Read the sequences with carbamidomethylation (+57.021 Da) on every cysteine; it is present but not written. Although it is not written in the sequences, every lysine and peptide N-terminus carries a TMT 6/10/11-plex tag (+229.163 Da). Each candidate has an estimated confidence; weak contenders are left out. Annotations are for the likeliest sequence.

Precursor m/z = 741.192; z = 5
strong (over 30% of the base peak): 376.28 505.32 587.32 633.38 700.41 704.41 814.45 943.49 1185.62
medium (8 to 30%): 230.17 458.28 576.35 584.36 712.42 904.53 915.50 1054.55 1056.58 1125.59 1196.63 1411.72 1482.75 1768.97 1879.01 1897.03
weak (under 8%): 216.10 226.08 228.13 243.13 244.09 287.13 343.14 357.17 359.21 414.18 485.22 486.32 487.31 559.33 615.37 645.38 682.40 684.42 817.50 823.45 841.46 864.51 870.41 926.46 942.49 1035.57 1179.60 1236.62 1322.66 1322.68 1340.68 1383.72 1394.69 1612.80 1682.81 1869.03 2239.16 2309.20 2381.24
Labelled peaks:
943.49 b(6)
633.38 y(4)
587.32 b(3)
814.45 b(5)
704.41 y(5)
700.41 b(4)
505.32 y(2)
376.28 y(1)
1185.62 b(8)
1897.03 b(12)
712.42 int(PEKQ)
576.35 y(3)
230.17 tag ion
1056.58 b(7)
1411.72 b(10)
458.28 b(2)
904.53 y(7)
1768.97 b(11)
1054.55 b(14)-NH3 2+
915.50 a(6)
584.36 int(PEK)
1879.01 b(12)-H2O
359.21 b(1)
817.50 y(6)
343.14 int(PMN)
244.09 int(NE)
1035.57 y(8)
487.31 y(2)-H2O
1394.69 b(10)-NH3
1869.03 a(12)
414.18 int(PMNA)
1383.72 a(10)
485.22 int(PMNAA)
682.40 b(4)-H2O
226.08 int(NE-H2O)
2239.16 b(15)
228.13 int(LN)
926.46 b(6)-NH3
615.37 y(4)-H2O
2381.24 b(17)
357.17 int(ELN)
216.10 int(ASG)
287.13 int(AASG)
486.32 int(KQ)
243.13 int(EL)
559.33 a(3)
Assignment: EVELNELEPEKQPMNAASGAAMSLAGAEK - very strong, 99%
Modifications: only the fixed ones
Measured neutral mass: 3700.924 Da

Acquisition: Sample source (organism): Homo sapiens. Recorded for this sample: strain: hiPSC-derived retinal pigment epithelium (from IMR-90 fibroblast iPSCs); material: cells. Proteins were cut into peptides with trypsin. The measurements were made on Q Exactive. The software merged each recognised isotope cluster into one peak at charge 1.